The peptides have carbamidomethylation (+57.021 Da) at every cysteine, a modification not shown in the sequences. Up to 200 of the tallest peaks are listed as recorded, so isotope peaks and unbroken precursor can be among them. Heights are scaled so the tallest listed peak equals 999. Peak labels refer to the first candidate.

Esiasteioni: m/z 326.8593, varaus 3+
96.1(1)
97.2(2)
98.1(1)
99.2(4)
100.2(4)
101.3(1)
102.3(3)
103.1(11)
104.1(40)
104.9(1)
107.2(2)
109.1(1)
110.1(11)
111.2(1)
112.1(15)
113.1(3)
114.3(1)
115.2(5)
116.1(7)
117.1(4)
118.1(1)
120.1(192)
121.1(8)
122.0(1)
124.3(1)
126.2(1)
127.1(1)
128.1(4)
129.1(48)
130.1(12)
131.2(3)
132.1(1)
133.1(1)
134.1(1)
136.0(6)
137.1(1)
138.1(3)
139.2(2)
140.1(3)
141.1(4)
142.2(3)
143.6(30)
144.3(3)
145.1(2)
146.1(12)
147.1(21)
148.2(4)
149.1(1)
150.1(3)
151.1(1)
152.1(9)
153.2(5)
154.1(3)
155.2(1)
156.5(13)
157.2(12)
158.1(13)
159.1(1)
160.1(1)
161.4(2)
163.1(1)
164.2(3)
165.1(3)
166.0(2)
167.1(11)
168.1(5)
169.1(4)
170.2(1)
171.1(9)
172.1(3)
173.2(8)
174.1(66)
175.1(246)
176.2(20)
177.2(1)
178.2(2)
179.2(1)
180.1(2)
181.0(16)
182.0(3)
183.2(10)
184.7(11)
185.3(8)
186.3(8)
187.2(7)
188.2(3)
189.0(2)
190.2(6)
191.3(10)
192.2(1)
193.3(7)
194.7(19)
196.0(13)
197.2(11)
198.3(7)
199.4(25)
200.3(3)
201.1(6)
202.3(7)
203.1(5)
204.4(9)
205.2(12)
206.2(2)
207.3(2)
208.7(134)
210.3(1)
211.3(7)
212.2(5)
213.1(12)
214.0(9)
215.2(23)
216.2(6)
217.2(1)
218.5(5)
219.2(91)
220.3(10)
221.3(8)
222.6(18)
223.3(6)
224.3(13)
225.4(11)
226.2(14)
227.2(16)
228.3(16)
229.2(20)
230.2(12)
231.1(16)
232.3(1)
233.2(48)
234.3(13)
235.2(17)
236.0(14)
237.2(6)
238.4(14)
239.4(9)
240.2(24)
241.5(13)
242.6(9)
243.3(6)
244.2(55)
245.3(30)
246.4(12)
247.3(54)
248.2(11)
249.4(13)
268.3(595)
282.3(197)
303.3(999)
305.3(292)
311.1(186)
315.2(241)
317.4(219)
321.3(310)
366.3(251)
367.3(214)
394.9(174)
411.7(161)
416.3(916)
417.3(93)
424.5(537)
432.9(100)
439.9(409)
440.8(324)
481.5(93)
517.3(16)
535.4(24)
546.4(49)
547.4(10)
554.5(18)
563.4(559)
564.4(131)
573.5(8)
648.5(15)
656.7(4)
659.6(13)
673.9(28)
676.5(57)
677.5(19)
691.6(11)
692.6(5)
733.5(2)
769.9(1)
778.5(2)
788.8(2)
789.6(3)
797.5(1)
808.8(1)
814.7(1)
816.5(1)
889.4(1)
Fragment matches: 120.1 -> imm F | 175.1 -> y1 | 208.7 -> b3(2+) or y3(2+) | 282.3 -> b4(2+) or y4(2+) | 303.3 -> y2 | 416.3 -> b3 or y3 | 424.5 -> y6(2+) | 563.4 -> y4 | 564.4 -> y4 iso1 | 676.5 -> b5 | 677.5 -> b5 iso1
Shortlist:
1. MRQFIKR	very likely
Chemical formula: C43H75N15O9S
Calculated monoisotopic mass: 977.5593 Da
Precursor mass error: -3.3 ppm
Backbone bonds with an ion: 4 of 6
Measured neutral mass: 977.556 Da

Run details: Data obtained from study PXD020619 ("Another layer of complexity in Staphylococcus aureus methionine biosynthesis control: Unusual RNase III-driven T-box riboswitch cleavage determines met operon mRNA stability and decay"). Organism of origin: Staphylococcus aureus subsp. aureus str. Newman. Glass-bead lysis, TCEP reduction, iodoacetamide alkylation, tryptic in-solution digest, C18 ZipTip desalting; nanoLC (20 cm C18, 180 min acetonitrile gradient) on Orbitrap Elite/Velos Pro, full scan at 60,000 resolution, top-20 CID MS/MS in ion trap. Sample conditions: strain: Newman; material: cells; medium: chemically defined medium without methionine; treatment: methionine addition after methionine deprivation; dose: 10 mM methionine. The protease used was trypsin. Fragments were measured at unit resolution, so match them within 0.5 m/z.